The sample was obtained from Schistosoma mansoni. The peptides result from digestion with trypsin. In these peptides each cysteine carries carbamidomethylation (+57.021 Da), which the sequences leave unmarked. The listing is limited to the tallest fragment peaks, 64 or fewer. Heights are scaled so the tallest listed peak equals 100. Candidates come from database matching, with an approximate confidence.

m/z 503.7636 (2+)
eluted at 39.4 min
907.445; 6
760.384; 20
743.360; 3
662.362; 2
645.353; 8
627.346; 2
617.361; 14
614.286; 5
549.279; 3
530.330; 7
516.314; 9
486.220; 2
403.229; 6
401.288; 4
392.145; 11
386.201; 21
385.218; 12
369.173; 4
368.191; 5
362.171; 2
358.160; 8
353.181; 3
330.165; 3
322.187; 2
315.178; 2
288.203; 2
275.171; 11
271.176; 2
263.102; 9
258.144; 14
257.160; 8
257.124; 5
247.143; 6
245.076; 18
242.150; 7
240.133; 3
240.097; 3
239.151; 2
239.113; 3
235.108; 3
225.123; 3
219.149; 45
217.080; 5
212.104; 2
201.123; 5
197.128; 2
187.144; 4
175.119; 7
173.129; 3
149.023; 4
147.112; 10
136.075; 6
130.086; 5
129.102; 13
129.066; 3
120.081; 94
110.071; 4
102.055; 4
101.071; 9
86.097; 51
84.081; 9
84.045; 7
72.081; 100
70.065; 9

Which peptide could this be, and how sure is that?
VFDEIQQK
Confidence: confident

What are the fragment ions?
147.112,y1
275.171,y2
403.229,y3
516.314,y4
645.353,y5
760.384,y6
907.445,y7
247.143,b2
362.171,b3
129.102,y1-18
130.086,y1-17
257.160,y2-18
258.144,y2-17
385.218,y3-18
386.201,y3-17
627.346,y5-18
743.360,y6-17
219.149,a2
217.080,DE-28 internal
235.108,FD-28 internal
242.150,IQ internal
245.076,DE internal
257.124,QQ internal
263.102,FD internal
358.160,DEI internal
392.145,FDE internal
486.220,DEIQ internal
72.081,immonium V
84.045,immonium E-18
84.081,immonium K-17
86.097,immonium L/I
101.071,immonium Q
102.055,immonium E
120.081,immonium F

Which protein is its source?
Tetraspanin (Q8ITD7), residues 135 to 142; number of other genes with the same peptide: 1.

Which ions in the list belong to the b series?
b2 and b3.

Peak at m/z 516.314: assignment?
m/z 516.314 = y4; the last 4 residues (IQQK), charge 1+.